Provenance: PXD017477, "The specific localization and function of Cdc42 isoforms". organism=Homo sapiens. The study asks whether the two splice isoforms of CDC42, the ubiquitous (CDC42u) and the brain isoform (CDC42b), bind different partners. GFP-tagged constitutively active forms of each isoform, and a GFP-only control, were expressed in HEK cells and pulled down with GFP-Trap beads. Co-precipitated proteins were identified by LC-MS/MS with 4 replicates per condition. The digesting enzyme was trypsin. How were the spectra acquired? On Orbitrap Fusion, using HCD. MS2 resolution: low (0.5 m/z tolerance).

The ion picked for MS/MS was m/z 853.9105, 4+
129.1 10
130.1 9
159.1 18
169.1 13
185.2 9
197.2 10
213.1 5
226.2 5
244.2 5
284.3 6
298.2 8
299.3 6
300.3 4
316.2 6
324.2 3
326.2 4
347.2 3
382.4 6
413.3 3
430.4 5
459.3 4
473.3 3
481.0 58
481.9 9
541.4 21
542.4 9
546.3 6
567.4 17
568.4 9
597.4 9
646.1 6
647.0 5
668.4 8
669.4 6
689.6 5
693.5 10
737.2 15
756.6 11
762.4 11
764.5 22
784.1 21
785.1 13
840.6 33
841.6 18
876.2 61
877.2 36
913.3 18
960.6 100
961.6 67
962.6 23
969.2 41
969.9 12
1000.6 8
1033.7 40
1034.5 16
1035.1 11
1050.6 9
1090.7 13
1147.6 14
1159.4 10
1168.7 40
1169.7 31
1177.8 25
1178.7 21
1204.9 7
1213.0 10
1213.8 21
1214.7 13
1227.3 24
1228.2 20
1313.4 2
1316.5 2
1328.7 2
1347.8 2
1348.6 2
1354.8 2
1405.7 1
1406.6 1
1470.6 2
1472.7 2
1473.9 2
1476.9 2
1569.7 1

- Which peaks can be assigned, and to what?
  459.3 y3, 693.5 y5, 347.2 y5²⁺, 764.5 y6, 960.6 y8, 481.0 y8²⁺, 1347.8 y12, 1476.9 y13, 1000.6 y25³⁺, 324.2 b5²⁺, 762.4 b6, 646.1 b10²⁺, 784.1 b12²⁺, 840.6 b13²⁺, 876.2 b14²⁺, 969.2 b15²⁺, 1033.7 b16²⁺, 689.6 b16³⁺, 1090.7 b17²⁺, 756.6 b18³⁺, 1177.8 b19²⁺, 1227.3 b20²⁺, 1168.7 b19-H2O²⁺, 129.1 a1, 159.1 immonium W, 961.6 y8+i, 1348.6 y12+i

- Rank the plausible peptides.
  REEMTDDRAWYLIAWENSSVPVAFSHFR, probability 0.99

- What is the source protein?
  N-alpha-acetyltransferase 40 (NAA40, Q86UY6), residues 98 to 125.

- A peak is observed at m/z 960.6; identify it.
  Identity of m/z 960.6: y8 - the last 8 residues (PVAFSHFR), charge 1+.

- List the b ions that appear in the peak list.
  b5, b6, b10, b12, b13, b14, b15, b16, b17, b18, b19 and b20.